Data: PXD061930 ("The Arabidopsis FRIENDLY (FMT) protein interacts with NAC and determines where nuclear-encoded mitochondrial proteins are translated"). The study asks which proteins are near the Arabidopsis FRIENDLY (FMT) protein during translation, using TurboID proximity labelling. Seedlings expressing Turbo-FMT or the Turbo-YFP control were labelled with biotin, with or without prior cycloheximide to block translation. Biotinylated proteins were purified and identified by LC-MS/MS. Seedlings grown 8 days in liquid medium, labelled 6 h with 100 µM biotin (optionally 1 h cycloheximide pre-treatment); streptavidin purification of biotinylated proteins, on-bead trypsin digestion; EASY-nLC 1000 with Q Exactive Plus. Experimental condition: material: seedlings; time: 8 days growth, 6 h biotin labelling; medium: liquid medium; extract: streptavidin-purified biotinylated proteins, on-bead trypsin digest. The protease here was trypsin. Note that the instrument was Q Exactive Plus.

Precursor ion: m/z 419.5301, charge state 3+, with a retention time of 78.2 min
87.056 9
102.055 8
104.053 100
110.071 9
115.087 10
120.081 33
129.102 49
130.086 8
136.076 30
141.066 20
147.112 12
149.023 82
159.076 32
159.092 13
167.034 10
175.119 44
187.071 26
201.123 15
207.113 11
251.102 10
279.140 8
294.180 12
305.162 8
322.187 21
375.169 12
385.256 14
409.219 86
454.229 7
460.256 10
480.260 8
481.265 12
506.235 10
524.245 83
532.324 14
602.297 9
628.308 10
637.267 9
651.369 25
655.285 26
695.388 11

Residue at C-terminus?
R, that is, arginine.

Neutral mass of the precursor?
From (m/z − 1.00728) × 3 we get 1255.568 Da.

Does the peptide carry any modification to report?
No.

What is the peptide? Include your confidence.
MKDINMDSFR (confident, 98%)

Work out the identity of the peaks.
175.119 [y1], 322.187 [y2], 409.219 [y3], 524.245 [y4], 655.285 [y5], 375.169 [b3], 602.297 [b5], 305.162 [y2-17], 506.235 [y4-18], 87.056 [imm(N)], 104.053 [imm(M)], 120.081 [imm(F)]